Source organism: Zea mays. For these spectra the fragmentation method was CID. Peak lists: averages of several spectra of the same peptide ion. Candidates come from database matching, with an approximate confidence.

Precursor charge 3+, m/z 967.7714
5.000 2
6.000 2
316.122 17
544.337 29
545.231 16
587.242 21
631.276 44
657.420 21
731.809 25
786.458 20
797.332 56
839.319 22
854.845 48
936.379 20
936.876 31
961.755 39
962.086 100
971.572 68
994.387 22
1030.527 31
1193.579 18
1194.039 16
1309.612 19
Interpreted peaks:
- 544.34: y(5)
- 657.42: y(6)
- 786.46: y(7)
- 1030.53: y(9)
- 1193.58: y(10)
- 316.12: b(2)
- 587.24: b(5)
- 839.32: b(7)
- 545.23: b(9)²⁺
- 631.28: b(11)²⁺
- 731.81: b(13)²⁺
- 797.33: b(14)²⁺
- 854.85: b(15)²⁺
- 936.38: b(16)²⁺
- 961.76: precursor-H2O³⁺
- 962.09: precursor-NH3³⁺
- 936.88: b(16)²⁺ iso1
Likeliest peptide: WEEAAHDLHTASNMDYDEEINAVLK (confidence 0.99)
Formula: C125H185N33O45S; Monoisotopic mass: 2900.2923 Da; Explained intensity: 81%; Bonds covered: 12 of 24